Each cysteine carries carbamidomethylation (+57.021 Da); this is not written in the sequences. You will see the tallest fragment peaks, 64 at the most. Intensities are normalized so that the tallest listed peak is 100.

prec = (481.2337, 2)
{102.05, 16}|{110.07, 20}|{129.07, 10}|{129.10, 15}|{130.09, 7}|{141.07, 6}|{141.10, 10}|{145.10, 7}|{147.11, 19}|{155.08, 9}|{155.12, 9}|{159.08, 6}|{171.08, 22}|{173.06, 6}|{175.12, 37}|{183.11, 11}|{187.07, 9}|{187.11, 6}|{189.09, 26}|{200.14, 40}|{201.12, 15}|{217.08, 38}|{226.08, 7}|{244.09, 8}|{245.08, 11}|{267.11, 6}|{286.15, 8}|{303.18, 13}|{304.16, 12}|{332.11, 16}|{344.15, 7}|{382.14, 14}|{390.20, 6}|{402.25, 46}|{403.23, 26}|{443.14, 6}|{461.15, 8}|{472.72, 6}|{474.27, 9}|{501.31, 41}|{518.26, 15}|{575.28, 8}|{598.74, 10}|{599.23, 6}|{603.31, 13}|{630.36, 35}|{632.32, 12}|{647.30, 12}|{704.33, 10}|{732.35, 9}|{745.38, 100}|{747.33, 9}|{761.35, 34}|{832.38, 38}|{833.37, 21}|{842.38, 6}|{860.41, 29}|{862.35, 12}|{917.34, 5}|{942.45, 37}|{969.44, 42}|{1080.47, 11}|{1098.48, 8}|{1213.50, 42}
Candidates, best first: {"TDDEVVQR": "99%"}
Modified residues: none
Elemental formula: C38H64N12O17
Error: +1.7 ppm
Precursor neutral mass: 960.453 Da
Peaks accounted for: imm(E) (102.05), y(1) (175.12), a(2) (189.09), b(2) (217.08), y(2)-NH3 (286.15), y(2) (303.18), b(3) (332.11), internal DEV (344.15), y(3) (402.25), b(4)-H2O (443.14), b(4) (461.15), precursor-NH3++ (472.72), y(4) (501.31), y(5) (630.36), y(6) (745.38), y(7) (860.41)

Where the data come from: Recorded for this sample: material: cells. Digestion: trypsin. Source instrument: Orbitrap Fusion Lumos.